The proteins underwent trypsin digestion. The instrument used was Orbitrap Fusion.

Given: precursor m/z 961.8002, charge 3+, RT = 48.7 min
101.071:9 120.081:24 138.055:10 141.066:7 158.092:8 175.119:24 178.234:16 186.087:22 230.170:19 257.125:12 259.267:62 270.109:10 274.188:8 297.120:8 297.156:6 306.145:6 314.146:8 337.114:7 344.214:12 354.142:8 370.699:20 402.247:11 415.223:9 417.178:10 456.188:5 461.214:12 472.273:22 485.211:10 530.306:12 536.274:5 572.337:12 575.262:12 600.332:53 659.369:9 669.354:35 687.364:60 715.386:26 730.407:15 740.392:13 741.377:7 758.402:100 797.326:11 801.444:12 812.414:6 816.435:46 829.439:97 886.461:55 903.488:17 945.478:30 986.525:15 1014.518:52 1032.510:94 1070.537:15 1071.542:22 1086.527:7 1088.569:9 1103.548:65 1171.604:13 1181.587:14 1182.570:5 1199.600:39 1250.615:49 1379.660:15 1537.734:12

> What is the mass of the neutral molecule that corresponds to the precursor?
That works out to 2882.379 Da: (m/z − 1.00728) × 3.

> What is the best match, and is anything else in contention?
[TMT6plex]-NQQSAAGQGQFGTEFASETNAQQVR, probability 99%

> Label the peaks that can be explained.
175.12 [y1], 274.19 [y2], 402.25 [y3], 530.31 [y4], 715.39 [y6], 816.44 [y7], 945.48 [y8], 1032.51 [y9], 1103.55 [y10], 1250.62 [y11], 1379.66 [y12], 1537.73 [y14], 344.21 [b1], 472.27 [b2], 600.33 [b3], 687.36 [b4], 758.40 [b5], 829.44 [b6], 886.46 [b7], 1014.52 [b8], 1071.54 [b9], 1199.60 [b10], 158.09 [y1-NH3], 1086.53 [y10-NH3], 669.35 [b4-H2O], 740.39 [b5-H2O], 741.38 [b5-NH3], 812.41 [b6-NH3], 1181.59 [b10-H2O], 1182.57 [b10-NH3], 572.34 [a3], 659.37 [a4], 730.41 [a5], 801.44 [a6], 986.53 [a8], 1171.60 [a10], 186.09 [internal GQ], 257.13 [internal QQ], 306.15 [internal FGT], 314.15 [internal QGQ], 461.21 [internal QGQF], 101.07 [immonium Q], 120.08 [immonium F], 230.17 [whole tag]

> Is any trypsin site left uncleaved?
Count: 0.

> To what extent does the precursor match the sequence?
Using the theoretical m/z of 961.7988, one obtains an error of +1.4 ppm.